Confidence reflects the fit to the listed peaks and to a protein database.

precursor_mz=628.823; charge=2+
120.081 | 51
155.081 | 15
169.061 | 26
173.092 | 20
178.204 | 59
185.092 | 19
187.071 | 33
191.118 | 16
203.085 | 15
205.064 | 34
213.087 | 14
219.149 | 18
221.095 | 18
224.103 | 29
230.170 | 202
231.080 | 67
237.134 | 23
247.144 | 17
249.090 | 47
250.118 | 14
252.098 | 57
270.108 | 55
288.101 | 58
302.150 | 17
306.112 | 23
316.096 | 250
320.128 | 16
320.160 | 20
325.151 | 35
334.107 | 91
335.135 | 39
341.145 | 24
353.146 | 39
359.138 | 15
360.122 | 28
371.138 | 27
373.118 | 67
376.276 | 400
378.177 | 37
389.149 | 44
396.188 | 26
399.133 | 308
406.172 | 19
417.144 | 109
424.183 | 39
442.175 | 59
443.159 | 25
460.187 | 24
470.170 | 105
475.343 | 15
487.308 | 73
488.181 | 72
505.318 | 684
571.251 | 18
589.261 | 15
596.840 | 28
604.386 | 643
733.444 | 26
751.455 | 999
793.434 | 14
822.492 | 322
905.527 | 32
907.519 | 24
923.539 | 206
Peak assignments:
- 376.276: y1
- 505.318: y2
- 604.386: y3
- 751.455: y4
- 822.492: y5
- 923.539: y6
- 187.071: b2
- 334.107: b3
- 487.308: y2-H2O
- 733.444: y4-H2O
- 905.527: y6-H2O
- 169.061: b2-H2O
- 270.108: b3-CH4SO
- 316.096: b3-H2O
- 417.144: b4-H2O
- 488.181: b5-H2O
- 589.261: b6-CH4SO
- 306.112: a3
- 155.081: int. TA-H2O
- 173.092: int. TA
- 205.064: int. GM[Oxidation]
- 219.149: int. FV-CO
- 221.095: int. M[Oxidation]T-CO
- 231.080: int. M[Oxidation]T-H2O
- 247.144: int. FV
- 249.090: int. M[Oxidation]T
- 302.150: int. TAF-H2O
- 320.128: int. M[Oxidation]TA
- 320.160: int. TAF
- 120.081: immonium F
- 230.170: cleaved tag
Proposed sequence: EGM[Oxidation]TAFVEK[TMT6plex]
Assignment confidence: almost certain
Other possibilities: -
Modifications: oxidation on M3 and a TMT 6/10/11-plex tag on K9 | Elemental formula: C52[13C]4H90N11[15N]O18S | Calculated monoisotopic mass: 1255.6321 Da | Bond coverage: 7 of 8 | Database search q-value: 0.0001 | Source protein: Enoyl-CoA hydratase, mitochondrial (Echs1, Q8BH95) | Residues: 274-282 | Stretches of unproven order: E1-G2

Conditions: This sample is of Mus musculus origin. Study of how liver-specific loss of the biotin ligase Hlcs, which removes all biotin-dependent carboxylation, changes the liver proteome. Livers of 24 h fasted Hlcs floxed mice injected with eGFP (control) or iCre virus were pooled in one TMT 10-plex set and fractionated into 24 fractions. Conditions of this sample: run type: fraction series; material: liver; genotype: Hlcs floxed; time: 24 h fasted; tmt mix: eGFP-injected control and iCre-injected Hlcs liver knockout; fraction: 7. Peptides were generated by digestion with trypsin. Spectra were recorded on Orbitrap Fusion Lumos using HCD fragmentation.